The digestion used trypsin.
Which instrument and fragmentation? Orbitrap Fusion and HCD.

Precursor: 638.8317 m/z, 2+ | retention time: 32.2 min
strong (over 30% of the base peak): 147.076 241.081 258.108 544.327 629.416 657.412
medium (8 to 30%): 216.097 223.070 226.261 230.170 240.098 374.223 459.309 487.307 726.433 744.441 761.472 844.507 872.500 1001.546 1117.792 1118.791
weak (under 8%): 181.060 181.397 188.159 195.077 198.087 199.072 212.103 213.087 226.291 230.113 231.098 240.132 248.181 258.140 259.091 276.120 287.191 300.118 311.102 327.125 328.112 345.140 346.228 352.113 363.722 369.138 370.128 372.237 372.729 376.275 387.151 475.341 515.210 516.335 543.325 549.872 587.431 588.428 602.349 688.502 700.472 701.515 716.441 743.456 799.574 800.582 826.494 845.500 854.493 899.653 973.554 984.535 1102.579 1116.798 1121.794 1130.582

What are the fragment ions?
y1 147.08
y2 276.12
b1 287.19
b2 374.22
b3 487.31
b4 544.33
b5 657.41
b6 744.44
b7 872.50
b8 1001.55
b9 1130.58
y2-H2O 258.11
y2-NH3 259.09
y3-H2O 387.15
y4-H2O 515.21
b6-H2O 726.43
b7-H2O 854.49
a2 346.23
a3 459.31
a4 516.34
a5 629.42
a7 844.51
a8 973.55
int SQ-H2O 198.09
int SQ 216.10
int SQE 345.14
whole tag 230.17

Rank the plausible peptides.
[+229.1629]-GSLGISQEEQ
Reliability: very strong